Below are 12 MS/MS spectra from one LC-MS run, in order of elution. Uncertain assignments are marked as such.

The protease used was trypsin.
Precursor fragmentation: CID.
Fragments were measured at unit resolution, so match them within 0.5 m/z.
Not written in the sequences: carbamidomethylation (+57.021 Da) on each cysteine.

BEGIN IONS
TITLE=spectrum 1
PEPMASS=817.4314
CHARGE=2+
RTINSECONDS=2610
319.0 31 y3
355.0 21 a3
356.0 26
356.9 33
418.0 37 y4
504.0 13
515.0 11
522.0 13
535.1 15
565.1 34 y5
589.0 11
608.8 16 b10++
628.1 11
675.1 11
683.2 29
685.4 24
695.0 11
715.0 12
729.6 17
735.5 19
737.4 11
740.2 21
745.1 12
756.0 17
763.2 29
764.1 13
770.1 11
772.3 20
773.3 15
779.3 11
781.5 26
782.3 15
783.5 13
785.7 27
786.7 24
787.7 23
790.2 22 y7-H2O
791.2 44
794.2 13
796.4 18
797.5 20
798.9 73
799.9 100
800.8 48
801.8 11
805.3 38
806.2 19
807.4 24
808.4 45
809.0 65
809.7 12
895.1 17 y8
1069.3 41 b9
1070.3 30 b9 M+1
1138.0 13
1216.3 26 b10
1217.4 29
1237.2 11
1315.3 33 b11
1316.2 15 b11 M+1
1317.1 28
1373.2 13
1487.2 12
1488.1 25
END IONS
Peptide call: RLLLNESNEFVGDK
Conf.: 95%
Next best: nothing close
Precursor error: +0.7 ppm | Cleavages seen: 4 of 13

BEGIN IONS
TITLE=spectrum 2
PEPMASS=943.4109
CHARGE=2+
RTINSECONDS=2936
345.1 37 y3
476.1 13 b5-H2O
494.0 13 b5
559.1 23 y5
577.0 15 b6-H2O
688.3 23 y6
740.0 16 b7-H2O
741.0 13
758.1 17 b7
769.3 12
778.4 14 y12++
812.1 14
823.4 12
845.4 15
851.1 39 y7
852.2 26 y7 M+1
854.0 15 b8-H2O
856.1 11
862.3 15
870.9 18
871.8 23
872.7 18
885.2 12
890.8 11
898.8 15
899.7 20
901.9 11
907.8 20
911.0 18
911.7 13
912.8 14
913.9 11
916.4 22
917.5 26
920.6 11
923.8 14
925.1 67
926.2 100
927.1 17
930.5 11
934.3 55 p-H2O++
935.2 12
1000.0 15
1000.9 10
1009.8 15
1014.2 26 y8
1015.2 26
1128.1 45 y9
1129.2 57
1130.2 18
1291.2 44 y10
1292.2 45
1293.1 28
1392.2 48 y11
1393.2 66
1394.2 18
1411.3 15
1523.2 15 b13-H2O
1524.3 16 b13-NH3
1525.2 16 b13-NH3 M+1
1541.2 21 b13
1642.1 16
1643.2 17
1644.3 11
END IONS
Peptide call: GSEGYTYNYYEDVTPK
Conf.: 99%
Next best: nothing close
Precursor error: +1.0 ppm | Cleavages seen: 9 of 15

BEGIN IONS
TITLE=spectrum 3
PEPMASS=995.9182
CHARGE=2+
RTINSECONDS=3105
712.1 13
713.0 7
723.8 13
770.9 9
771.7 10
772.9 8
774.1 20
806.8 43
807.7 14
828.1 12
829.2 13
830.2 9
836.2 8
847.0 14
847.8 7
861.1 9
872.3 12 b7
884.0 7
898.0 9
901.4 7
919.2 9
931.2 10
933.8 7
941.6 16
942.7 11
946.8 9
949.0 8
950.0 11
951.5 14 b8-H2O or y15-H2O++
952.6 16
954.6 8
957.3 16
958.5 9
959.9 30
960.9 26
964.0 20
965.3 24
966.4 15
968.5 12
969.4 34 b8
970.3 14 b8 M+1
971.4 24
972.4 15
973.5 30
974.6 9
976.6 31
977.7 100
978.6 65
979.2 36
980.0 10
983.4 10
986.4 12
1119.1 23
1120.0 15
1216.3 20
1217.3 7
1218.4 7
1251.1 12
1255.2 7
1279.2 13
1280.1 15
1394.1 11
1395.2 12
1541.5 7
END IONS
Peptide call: APELWDCPSQCDIDER
Conf.: 90%
Next best: nothing close
Precursor error: +1.1 ppm | Cleavages seen: 2 of 15

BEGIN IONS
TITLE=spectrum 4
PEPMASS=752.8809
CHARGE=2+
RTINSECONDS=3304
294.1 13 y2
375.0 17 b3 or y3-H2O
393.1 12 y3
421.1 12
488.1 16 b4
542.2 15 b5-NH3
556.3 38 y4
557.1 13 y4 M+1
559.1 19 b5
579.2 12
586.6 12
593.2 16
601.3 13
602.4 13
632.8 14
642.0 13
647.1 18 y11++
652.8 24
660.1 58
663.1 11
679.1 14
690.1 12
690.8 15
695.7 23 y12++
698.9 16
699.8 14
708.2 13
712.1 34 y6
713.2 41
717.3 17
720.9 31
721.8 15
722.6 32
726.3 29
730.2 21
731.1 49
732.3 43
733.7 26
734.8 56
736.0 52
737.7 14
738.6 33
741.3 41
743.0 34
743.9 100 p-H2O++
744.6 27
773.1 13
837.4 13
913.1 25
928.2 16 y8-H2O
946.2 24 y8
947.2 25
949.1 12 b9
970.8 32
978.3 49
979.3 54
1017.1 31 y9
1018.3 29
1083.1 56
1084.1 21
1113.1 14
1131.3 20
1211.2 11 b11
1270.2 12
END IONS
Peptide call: NPYIASM[+15.9949]GVYVFK
Conf.: 99%
Next best: nothing close
Precursor error: +2.7 ppm | Cleavages seen: 8 of 12

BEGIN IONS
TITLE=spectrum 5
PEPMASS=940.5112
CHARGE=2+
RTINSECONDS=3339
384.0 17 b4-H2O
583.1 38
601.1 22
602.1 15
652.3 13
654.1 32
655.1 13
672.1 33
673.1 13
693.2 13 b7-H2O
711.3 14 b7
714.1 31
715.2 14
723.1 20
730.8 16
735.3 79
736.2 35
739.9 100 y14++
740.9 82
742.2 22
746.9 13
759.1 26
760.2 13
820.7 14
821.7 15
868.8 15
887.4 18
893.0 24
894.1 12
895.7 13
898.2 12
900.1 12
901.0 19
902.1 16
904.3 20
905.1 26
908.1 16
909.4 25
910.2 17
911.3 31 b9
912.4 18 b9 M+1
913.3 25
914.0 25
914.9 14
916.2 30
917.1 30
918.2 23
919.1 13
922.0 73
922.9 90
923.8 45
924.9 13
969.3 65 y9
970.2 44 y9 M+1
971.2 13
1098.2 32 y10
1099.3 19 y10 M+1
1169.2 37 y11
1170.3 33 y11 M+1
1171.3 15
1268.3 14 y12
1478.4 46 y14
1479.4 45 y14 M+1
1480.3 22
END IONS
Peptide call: SQSVPLVAEPEPVLTSAR
Conf.: 90%
Next best: nothing close
Precursor error: +1.5 ppm | Cleavages seen: 5 of 17

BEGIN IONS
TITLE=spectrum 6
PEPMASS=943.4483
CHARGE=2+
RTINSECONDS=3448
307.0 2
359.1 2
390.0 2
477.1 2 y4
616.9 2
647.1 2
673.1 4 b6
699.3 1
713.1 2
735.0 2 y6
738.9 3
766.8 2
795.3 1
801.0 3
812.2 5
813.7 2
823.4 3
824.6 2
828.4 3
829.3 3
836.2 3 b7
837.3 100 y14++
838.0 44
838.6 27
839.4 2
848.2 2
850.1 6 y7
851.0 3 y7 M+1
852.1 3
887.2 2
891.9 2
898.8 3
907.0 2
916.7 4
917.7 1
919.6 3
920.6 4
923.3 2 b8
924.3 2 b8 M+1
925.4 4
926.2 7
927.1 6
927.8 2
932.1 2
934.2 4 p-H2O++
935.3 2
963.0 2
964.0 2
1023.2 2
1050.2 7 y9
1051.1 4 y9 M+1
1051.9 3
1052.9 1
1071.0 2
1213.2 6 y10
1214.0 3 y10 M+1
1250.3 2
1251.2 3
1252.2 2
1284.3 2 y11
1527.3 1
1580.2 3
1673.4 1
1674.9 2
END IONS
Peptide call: LVPEYAYSLDEEGICK
Conf.: 99%
Next best: nothing close
Precursor error: +0.3 ppm | Cleavages seen: 8 of 15

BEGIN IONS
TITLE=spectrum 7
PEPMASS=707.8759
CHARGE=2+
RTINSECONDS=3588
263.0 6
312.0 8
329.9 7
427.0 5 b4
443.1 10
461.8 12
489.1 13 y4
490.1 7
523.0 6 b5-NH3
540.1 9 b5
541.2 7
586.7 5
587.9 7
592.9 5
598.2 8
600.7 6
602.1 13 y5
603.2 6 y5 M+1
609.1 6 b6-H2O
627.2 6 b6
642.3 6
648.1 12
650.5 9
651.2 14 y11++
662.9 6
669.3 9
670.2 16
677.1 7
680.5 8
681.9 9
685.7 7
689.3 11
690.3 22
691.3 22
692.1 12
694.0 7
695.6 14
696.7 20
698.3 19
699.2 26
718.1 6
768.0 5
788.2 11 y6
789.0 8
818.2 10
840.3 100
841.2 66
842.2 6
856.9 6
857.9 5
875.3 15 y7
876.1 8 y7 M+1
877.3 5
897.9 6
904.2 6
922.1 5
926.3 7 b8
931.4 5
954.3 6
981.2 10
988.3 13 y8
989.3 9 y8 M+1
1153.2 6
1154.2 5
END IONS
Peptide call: NPSQLSWINLSR
Conf.: 99%
Next best: nothing close
Precursor error: +0.6 ppm | Cleavages seen: 6 of 11

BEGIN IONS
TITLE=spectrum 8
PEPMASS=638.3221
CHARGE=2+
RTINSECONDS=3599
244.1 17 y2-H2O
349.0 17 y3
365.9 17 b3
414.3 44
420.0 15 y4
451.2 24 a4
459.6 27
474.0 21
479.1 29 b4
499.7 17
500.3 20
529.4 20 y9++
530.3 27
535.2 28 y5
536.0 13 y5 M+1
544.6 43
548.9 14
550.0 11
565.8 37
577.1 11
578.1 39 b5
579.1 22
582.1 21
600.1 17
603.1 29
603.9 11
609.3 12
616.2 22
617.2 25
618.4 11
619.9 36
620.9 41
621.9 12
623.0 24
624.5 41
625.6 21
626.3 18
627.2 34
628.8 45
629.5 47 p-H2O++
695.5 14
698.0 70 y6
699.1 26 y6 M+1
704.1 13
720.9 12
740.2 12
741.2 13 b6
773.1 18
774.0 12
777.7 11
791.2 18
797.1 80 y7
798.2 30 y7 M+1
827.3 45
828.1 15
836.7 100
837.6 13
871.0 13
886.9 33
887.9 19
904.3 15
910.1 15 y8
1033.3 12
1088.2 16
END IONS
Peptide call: FAFIVYDASSR
Conf.: 99%
Next best: nothing close
Precursor error: +0.1 ppm | Cleavages seen: 7 of 10

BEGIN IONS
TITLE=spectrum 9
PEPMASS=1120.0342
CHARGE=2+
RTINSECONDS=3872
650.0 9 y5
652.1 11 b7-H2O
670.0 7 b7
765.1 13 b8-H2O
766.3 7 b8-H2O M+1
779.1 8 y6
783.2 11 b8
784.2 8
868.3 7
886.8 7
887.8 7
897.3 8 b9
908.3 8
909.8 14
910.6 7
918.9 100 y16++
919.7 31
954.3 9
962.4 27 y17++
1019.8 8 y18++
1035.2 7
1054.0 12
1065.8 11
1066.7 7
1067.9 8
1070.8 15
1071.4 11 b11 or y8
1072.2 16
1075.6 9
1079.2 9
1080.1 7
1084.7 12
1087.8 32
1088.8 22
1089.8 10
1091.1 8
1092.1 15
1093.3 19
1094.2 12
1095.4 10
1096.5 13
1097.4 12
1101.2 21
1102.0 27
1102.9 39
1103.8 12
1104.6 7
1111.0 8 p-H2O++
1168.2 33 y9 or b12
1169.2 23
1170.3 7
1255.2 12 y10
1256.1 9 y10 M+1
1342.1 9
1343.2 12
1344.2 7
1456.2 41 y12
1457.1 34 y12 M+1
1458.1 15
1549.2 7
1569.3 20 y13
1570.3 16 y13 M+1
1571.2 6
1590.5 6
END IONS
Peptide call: LSDSPGLINSSPYEEGWM[+15.9949]IK
Conf.: 99%
Next best: nothing close
Precursor error: +1.1 ppm | Cleavages seen: 9 of 19

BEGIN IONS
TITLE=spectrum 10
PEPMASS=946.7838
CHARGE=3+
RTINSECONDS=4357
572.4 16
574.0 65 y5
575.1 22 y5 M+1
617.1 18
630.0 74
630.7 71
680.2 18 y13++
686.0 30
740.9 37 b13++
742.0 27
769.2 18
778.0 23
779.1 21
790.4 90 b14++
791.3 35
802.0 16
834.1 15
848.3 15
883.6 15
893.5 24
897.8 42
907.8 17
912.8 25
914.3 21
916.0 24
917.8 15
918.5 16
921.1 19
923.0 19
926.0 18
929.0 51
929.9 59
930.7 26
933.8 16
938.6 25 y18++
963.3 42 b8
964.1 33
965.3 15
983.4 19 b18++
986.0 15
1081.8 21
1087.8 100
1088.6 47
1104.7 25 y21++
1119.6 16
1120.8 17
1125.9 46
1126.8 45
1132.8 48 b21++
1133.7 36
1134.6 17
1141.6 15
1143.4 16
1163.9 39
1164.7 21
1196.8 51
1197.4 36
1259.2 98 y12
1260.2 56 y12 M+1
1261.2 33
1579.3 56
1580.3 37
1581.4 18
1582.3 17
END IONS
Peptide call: LFPCLFGQPSSM[+15.9949]VVPSDSEGLPSDQK
Conf.: 60%
Next best: nothing close

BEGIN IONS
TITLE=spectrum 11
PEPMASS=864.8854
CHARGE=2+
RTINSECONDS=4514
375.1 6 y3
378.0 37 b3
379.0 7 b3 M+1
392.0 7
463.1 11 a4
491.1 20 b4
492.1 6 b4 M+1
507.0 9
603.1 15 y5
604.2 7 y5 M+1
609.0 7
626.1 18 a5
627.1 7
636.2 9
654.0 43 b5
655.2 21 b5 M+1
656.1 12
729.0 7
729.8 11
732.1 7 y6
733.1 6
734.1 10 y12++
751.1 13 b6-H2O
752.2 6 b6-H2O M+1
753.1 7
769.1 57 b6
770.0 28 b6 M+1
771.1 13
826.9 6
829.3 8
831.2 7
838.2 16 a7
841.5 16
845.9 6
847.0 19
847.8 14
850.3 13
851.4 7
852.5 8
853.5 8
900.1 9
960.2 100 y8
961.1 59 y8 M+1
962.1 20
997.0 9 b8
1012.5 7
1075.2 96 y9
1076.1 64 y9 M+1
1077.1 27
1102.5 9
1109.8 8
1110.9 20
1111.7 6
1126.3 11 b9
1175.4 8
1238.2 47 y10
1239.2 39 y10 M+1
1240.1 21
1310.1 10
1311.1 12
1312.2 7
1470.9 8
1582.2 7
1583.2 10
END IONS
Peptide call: FDDLYDPMEDLDIK
Conf.: 99%
Next best: nothing close
Precursor error: -2.2 ppm | Cleavages seen: 8 of 13

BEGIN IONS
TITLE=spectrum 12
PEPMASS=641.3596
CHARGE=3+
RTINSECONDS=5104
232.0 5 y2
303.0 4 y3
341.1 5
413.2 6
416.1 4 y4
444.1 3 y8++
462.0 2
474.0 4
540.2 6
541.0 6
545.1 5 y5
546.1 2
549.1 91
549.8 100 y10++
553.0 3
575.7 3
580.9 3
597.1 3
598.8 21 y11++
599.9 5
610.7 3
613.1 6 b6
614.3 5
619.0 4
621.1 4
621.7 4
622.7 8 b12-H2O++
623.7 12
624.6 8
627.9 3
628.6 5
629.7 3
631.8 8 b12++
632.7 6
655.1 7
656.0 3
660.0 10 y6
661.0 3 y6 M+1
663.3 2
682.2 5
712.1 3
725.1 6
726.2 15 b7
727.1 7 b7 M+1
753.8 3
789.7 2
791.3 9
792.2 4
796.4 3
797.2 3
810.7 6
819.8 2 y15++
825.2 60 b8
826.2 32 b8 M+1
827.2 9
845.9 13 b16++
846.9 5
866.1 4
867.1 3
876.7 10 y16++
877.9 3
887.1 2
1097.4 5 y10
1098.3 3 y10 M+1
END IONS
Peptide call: AVIDDVLVPLNLDEIAGR
Conf.: 99%
Next best: nothing close
Precursor error: +2.6 ppm | Cleavages seen: 11 of 17